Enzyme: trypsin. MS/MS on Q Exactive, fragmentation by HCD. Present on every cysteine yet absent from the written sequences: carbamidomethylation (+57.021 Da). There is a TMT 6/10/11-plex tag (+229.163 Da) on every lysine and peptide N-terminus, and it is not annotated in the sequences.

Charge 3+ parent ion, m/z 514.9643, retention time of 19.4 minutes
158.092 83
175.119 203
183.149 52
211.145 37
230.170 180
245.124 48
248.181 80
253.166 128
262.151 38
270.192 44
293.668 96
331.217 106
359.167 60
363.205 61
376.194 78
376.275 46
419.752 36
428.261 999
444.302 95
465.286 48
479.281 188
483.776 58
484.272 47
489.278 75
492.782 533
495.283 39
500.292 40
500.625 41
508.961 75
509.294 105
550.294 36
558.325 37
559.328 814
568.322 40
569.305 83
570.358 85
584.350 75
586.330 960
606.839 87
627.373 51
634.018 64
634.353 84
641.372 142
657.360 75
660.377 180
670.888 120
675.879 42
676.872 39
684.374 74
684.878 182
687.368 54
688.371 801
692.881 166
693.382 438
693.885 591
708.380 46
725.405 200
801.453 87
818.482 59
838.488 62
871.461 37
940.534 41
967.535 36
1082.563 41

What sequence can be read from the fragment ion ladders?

The neutral mass is 1541.871 Da for the 3+ precursor at m/z 514.9643.

y series, reading in from the C-terminus, initial value water plus a proton (19.018):
y1 175.119: +156.101 = R
y2 262.151: +87.032 = S
y3 376.194: +114.043 = N
y4 489.278: +113.084 = L/I
y5 586.330: +97.052 = P
Last y -> MH+ (whole peptide): 956.55 = a stretch that the mass alone does not identify

The b series goes from the N-terminus, and its starting value is a proton (1.007):
b1 331.217: +330.210 = T with the terminal +229.16
b2 444.302: +113.085 = L/I
b3 559.328: +115.026 = D
b4 688.371: +129.043 = E
b5 801.453: +113.082 = L/I

Between the cleavages of b 801.453 and y 586.330, by the precursor mass: 156.10 = R

The peptide comes out as TLDEIRPINSR, calculated mass 1541.873 Da. Telling L from I takes more than these masses.

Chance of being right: 99%
Fragment ions: y1-NH3 (158.09), y1 (175.12), PI-CO internal (183.15), PI internal (211.15), whole tag (230.17), y2-NH3 (245.12), y2 (262.15), IR internal (270.19), y5^2+ (293.67), b1 (331.22), y3-NH3 (359.17), y6-NH3^2+ (363.21), y3 (376.19), y7-NH3^2+ (419.75), y7^2+ (428.26), b2 (444.30), b6^2+ (479.28), y8-H2O^2+ (483.78), y8-NH3^2+ (484.27), y4 (489.28), y8^2+ (492.78), parent-H2O^3+ (508.96), parent-NH3^3+ (509.29), y9^2+ (550.29), b3 (559.33), y5-H2O (568.32), y5-NH3 (569.31), b8^2+ (584.35), y5 (586.33), y10^2+ (606.84), b9^2+ (641.37), a4 (660.38), b10-H2O^2+ (675.88), b4 (688.37), y6-NH3 (725.41), b5 (801.45), y7-NH3 (838.49), b6-NH3 (940.53), y8-NH3 (967.54), y9-NH3 (1082.56)